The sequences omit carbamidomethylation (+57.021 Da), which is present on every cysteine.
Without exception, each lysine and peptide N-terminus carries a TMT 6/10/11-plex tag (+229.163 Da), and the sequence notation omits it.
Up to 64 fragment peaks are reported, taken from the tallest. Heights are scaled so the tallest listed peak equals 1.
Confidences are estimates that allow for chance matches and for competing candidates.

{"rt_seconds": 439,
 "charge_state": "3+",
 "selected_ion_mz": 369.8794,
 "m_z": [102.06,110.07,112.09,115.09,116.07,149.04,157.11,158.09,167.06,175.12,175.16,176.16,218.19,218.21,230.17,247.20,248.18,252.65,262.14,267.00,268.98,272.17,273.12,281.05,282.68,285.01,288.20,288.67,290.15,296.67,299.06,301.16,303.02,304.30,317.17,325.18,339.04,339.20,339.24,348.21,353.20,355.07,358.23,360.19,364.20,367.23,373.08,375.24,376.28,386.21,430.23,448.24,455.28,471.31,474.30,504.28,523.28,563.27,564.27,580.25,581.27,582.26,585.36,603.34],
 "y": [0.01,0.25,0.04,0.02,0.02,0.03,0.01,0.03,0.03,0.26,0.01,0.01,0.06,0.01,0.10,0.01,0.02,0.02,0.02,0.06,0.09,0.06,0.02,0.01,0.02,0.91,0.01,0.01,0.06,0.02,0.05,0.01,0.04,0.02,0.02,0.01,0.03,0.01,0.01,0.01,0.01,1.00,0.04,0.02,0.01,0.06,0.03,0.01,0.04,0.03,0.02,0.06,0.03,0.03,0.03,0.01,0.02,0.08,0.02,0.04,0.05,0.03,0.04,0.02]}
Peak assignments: 175.12 -> y1 +R, 272.17 -> y2 +P, 386.21 -> y3 +N, 523.28 -> y4 +H, 262.14 -> y4++, 358.23 -> b1 +Q, 471.31 -> b2 +L, 585.36 -> b3 +N, 157.11 -> y1-H2O, 158.09 -> y1-NH3, 353.20 -> b4-NH3++, 364.20 -> precursor-NH3+++, 110.07 -> immonium H, 112.09 -> immonium R-NH3, 230.17 -> whole tag
Interpretation: QLNHNPR (high, 99%)
Mods: only the fixed ones; Theoretical neutral mass: 1106.6148 Da; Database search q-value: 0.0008; Taxon: Rattus norvegicus

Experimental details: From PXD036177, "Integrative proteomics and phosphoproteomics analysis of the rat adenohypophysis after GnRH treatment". Material from Rattus norvegicus was analysed. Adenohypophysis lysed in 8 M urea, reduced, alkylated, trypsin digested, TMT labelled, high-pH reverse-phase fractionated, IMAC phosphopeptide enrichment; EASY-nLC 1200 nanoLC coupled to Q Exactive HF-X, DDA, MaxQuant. Recorded for this sample: material: adenohypophysis; multiplexed conditions: negative control and GnRH (gonadorelin) treated. Proteolytic enzyme: trypsin. For these spectra the fragmentation method was HCD.